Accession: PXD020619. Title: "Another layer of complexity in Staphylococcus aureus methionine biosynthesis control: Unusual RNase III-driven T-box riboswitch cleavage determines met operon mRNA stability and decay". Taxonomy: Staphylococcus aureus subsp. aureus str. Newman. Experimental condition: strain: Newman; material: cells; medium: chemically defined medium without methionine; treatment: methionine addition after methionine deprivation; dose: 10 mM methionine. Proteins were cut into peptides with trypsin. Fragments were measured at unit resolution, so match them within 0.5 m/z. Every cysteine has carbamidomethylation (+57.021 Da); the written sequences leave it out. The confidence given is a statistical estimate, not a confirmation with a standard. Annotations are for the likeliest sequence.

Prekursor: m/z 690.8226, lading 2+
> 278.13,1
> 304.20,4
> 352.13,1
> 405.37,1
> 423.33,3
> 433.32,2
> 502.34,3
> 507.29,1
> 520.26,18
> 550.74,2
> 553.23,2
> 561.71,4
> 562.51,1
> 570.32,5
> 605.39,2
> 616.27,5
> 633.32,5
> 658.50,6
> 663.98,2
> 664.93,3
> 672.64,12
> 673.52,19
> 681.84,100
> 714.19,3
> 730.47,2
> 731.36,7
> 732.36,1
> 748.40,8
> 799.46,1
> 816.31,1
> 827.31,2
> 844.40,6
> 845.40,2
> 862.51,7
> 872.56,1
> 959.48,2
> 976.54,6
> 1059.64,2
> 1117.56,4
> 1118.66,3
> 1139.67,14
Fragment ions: {"304.20": "y2 +ER", "433.32": "y3 +E", "520.26": "y4 +S", "862.51": "y7 +NDI", "976.54": "y8 +N", "1139.67": "y9 +Y", "570.32": "y9^2+", "959.48": "y8-NH3", "1059.64": "b9-H2O", "605.39": "a5", "748.40": "y6 or b6", "681.84": "prec-H2O^2+"}
Match: QIYNNDISEER
How sure: 99%
PTMs: none
Theoretical neutral mass: 1379.6317 Da
Share of listed intensity explained: 62%
Bonds covered: 6 of 10
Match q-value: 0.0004
Protein: Uncharacterized protein (NWMN_0969, A0A0H3KFQ4)
Taxon: Staphylococcus aureus
Measured neutral mass: 1379.631 Da